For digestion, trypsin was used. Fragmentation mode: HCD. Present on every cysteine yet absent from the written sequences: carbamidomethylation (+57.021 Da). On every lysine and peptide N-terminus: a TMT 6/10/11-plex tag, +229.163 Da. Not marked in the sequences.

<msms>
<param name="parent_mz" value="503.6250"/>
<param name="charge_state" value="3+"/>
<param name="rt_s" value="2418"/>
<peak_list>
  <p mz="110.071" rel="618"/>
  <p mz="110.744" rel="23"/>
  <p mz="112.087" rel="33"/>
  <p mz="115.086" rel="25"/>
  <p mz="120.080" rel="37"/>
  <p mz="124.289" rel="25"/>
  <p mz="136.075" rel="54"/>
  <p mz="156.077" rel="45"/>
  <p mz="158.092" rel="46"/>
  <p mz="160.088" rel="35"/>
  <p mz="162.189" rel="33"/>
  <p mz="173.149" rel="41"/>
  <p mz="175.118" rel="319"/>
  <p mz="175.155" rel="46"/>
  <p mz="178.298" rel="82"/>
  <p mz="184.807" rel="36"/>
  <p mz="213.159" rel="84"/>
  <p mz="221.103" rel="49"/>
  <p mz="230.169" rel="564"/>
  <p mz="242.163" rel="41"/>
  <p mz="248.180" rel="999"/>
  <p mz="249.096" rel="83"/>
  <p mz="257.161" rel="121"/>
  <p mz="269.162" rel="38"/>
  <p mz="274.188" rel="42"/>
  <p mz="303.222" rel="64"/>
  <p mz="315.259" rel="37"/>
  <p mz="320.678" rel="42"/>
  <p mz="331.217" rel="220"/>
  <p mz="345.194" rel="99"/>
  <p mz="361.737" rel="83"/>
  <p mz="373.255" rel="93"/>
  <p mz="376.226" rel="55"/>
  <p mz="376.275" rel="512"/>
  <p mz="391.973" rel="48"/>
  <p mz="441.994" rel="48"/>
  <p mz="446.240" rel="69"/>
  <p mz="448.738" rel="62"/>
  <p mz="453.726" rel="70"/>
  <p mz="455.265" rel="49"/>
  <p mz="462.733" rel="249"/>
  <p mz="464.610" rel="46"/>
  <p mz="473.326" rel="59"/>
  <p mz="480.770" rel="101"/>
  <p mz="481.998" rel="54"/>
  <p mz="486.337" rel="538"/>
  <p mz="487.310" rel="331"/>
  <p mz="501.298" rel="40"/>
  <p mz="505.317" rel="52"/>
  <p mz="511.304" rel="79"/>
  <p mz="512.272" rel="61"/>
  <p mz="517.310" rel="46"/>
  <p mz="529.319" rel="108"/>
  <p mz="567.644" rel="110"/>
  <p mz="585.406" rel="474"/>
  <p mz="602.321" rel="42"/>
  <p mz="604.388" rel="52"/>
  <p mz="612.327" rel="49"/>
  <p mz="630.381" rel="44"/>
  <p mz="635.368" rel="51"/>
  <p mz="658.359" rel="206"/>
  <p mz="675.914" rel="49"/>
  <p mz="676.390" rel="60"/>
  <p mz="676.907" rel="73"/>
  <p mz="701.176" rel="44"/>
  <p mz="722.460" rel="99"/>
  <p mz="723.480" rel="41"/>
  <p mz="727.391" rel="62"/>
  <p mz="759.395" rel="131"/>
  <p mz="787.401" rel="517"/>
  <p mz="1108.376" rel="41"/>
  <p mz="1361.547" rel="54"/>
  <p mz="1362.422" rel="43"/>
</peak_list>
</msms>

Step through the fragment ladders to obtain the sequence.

The precursor, m/z 503.6250 with charge state 3+, has neutral mass 1507.853 Da.

For the y series, read from the C-terminus and start from water plus a proton (19.018):
y1 175.118: +156.100 = R
y2 274.188: +99.070 = V
y3 373.255: +99.067 = V
y4 486.337: +113.082 = L/I
y5 585.406: +99.069 = V
y6 722.460: +137.054 = H
How far from the last y ion to MH+? 786.40 = an open gap

The b ions, taken from the N-terminus, build up from a proton (1.007):
b1 331.217: +330.210 = T with the terminal +229.16
b3 529.319: +198.102 = tentatively P + T, order unknown
b4 658.359: +129.040 = E
b5 787.401: +129.042 = E

These singly charged ions give only part of the sequence: T[198.102]EEHVLVVR. I and L are not distinguished.

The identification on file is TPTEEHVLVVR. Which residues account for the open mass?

PT accounts for the 198.102 gap (calc. 198.100).
Total: 1507.856 Da calculated, 1507.853 Da from the precursor.

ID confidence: 99%
Peak identities: {"Imm-H": 110.071, "Imm-R-NH3": 112.087, "y1-NH3": 158.092, "y1": 175.118, "internal VL": 213.159, "whole tag": 230.169, "y2-NH3": 257.161, "y2": 274.188, "a1": 303.222, "b1": 331.217, "y6^2": 361.737, "y3": 373.255, "b6-H2O^2": 453.726, "b6^2": 462.733, "y4": 486.337, "b3-H2O": 511.304, "b7^2": 512.272, "b3": 529.319, "y5": 585.406, "b4": 658.359, "y6": 722.460, "b5": 787.401}